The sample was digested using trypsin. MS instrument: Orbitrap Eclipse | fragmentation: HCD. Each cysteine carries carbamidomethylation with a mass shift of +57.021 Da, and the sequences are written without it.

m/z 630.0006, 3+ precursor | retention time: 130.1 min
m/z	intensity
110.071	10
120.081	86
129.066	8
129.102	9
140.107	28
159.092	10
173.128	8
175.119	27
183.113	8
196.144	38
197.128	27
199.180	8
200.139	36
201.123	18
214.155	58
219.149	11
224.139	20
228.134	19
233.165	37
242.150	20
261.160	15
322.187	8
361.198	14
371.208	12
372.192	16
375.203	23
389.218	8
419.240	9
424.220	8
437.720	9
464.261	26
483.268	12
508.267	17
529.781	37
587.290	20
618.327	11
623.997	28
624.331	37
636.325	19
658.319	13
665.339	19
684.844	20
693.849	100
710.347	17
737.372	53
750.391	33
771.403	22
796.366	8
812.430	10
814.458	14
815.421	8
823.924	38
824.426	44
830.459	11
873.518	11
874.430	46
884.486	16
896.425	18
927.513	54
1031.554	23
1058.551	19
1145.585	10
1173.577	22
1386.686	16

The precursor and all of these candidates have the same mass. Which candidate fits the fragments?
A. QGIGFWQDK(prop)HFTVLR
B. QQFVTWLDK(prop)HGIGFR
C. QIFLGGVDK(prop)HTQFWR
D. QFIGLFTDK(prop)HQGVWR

The answer is C.

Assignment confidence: 0.90
Peak labels: immonium H at 110.07 | immonium F at 120.08 | immonium W at 159.09 | y1 at 175.12 | a2 at 214.16 | b2-H2O at 224.14 | internal LGG at 228.13 | internal IF-CO at 233.17 | b2 at 242.15 | internal IF at 261.16 | internal K(prop)H at 322.19 | y2 at 361.20 | b3-H2O at 371.21 | b3-NH3 at 372.19 | internal FLGG at 375.20 | b3 at 389.22 | y6²⁺ at 437.72 | y3 at 508.27 | y7²⁺ at 529.78 | y8²⁺ at 587.29 | b11-NH3²⁺ at 618.33 | parent-H2O³⁺ at 624.00 | parent-H2O³⁺+i at 624.33 | y4 at 636.33 | y10²⁺ at 665.34 | y11-H2O²⁺ at 684.84 | y11²⁺ at 693.85 | y5 at 737.37 | y12²⁺ at 750.39 | b8-H2O at 812.43 | y13²⁺ at 823.92 | y13²⁺+i at 824.43 | y6 at 874.43 | y7 at 1058.55 | y8 at 1173.58 | y11 at 1386.69